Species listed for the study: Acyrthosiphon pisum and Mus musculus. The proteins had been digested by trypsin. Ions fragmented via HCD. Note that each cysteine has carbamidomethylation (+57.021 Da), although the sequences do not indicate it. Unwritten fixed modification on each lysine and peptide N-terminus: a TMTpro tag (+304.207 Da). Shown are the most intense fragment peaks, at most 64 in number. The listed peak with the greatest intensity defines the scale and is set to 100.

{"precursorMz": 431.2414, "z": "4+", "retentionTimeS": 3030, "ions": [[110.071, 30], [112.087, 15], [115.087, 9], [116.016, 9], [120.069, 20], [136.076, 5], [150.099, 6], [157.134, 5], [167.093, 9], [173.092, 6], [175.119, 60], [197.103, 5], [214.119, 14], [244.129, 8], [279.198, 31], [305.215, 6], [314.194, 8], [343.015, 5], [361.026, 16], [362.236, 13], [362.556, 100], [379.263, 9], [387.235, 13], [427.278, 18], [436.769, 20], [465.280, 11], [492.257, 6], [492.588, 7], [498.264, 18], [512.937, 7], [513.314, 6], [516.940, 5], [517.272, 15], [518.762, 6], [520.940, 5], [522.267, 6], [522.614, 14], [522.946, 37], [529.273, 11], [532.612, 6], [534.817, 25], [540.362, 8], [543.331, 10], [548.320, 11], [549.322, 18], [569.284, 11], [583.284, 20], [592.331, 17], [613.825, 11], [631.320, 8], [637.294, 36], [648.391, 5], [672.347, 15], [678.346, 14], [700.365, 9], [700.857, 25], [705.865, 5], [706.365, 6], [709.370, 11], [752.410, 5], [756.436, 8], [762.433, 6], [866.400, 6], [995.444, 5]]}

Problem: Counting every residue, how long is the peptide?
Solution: 12 amino acid residues.

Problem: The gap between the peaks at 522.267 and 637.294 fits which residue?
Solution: Gap: 115.027 | Match: aspartate (D) | Residue mass: 115.027

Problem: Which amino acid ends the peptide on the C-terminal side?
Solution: The residue is arginine (R).

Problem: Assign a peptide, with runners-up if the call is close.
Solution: {"GCDGRVSELLRR": 0.99}

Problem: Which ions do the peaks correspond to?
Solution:
- 112.087: Imm-R-17
- 175.119: y1
- 279.198: y4^2
- 305.215: tag ion
- 314.194: y2-17
- 362.236: b1
- 362.556: y9^3
- 387.235: y6^2
- 427.278: y3-17
- 436.769: y7^2
- 518.762: b7^2
- 522.267: b2
- 534.817: y9-17^2
- 540.362: y4-17
- 543.331: y9^2
- 583.284: b8^2
- 592.331: y10-17^2
- 637.294: b3
- 672.347: y11-17^2
- 756.436: y6-17

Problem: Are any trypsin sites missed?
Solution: Yes, 2; the enzyme did not cut after R5 and R11.

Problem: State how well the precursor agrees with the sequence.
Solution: The calculated m/z is 431.2405, so the error is +2.2 ppm.

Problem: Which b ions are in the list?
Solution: b1, b2, b3, b7 and b8.